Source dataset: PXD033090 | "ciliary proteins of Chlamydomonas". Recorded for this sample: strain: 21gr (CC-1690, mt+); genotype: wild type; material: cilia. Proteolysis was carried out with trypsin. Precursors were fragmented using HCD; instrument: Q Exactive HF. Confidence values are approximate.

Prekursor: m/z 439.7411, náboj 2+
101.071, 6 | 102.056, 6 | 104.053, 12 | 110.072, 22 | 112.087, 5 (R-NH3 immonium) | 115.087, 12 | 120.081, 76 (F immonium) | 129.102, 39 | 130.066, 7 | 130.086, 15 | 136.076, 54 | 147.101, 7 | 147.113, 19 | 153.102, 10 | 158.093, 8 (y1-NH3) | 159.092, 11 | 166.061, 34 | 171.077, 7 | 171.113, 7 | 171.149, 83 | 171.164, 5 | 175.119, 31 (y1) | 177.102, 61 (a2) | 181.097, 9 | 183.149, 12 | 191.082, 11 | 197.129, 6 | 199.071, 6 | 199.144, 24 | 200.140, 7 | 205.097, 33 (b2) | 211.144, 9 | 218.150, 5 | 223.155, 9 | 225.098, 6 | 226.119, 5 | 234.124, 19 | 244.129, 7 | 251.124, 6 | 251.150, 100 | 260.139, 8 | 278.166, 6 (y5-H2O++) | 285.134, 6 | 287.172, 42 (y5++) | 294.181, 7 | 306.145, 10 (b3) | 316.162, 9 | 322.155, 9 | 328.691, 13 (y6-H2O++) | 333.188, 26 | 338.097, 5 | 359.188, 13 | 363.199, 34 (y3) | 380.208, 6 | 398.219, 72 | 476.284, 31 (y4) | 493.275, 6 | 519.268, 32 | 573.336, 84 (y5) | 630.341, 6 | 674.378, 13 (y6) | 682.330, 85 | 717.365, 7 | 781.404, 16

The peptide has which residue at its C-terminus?
R = arginine.

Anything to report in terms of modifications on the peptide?
The answer is no.

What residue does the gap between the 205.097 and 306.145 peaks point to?
gap=101.048; residue=threonine (T); residue mass=101.048

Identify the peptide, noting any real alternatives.
1. GFTPLTSR (firm, 98%)

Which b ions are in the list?
b2 and b3.

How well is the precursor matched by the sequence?
The mass error is +2.1 ppm, as the calculated m/z is 439.7402.

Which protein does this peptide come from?
Tubulin beta-1/beta-2 chain (TUBB1, P04690), residues 269 to 276.